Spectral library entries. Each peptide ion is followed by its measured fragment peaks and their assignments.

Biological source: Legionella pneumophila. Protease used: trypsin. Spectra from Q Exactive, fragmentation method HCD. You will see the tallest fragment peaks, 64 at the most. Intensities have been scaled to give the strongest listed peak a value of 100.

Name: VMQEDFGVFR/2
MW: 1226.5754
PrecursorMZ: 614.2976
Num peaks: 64
101.072 30 imm(Q)
104.053 23 imm(M)
110.072 4
110.097 3
110.829 3
116.071 13
120.081 26 imm(F)
129.103 3
132.102 5
136.076 4
149.075 9
155.118 82
158.093 2 y1-NH3
173.092 3
175.119 17 y1
183.113 3
201.087 3
203.122 100 a2
212.103 4
213.087 3
214.090 3
230.114 5 int(QE-CO)
231.117 24 b2
235.108 4 int(DF-CO)
240.098 3 int(QE-H2O)
241.082 7
242.150 4
243.080 5
251.151 7
257.150 3
258.109 7 int(QE)
260.107 17 int(MQ)
263.103 3 int(DF)
302.360 8
302.371 2
305.161 6 y2-NH3
322.188 26 y2
355.125 3 int(QED-H2O)
356.109 7
359.175 10 b3
364.235 4
373.136 5 int(QED)
389.150 5 int(MQE)
421.256 7 y3
475.184 3
478.278 41 y4
481.231 2
490.236 43 y8-H2O²⁺
503.178 3
547.244 4
556.249 2 y9-NH3²⁺
560.200 7
564.762 3 y9²⁺
625.347 64 y5
740.374 44 y6
851.407 6 y7-H2O
869.417 74 y7
934.521 3
952.532 3
962.436 3
979.466 14 y8-H2O
980.449 30 y8-NH3
997.476 89 y8
1128.517 13 y9
Assignment confidence: 0.99

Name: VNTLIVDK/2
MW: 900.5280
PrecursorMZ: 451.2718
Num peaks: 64
104.053 54
110.072 13
120.081 27
129.102 48 y1-H2O
130.086 23 y1-NH3
145.097 19
147.113 52 y1
157.097 10
159.113 26
169.097 42
173.128 10
183.149 35
185.165 18 int(IV-CO)
186.124 20 a2
187.108 22
187.144 25 int(TL-CO)
197.092 39 b2-NH3
197.128 11 int(TL-H2O)
199.180 29 int(LI-CO)
201.106 11
211.144 21
213.160 11 int(IV)
214.119 70 b2
215.139 39 int(TL)
216.098 12 int(NT)
227.175 11 int(LI)
234.145 14
262.140 69 y2
288.203 27
297.155 14 b3-H2O
302.357 10
302.369 16
310.212 11 int(TLI-H2O)
311.171 10 int(NTL-H2O)
315.166 16 b3
328.186 11 int(IVD)
328.223 25 int(TLI)
329.181 18 int(NTL)
331.197 47
361.208 92 y3
365.218 11
383.228 15
385.226 44
392.731 22 y7-H2O²⁺
395.216 16
439.255 13
442.266 19 precursor-H2O²⁺
474.292 71 y4
559.309 27
567.244 17
587.376 34 y5
589.294 14
672.393 26
675.342 26
688.364 19
688.424 100 y6
692.371 10
714.313 24
769.445 42
784.456 31 y7-H2O
785.436 33 y7-NH3
789.410 16
801.345 37
802.467 76 y7
Assignment confidence: 0.99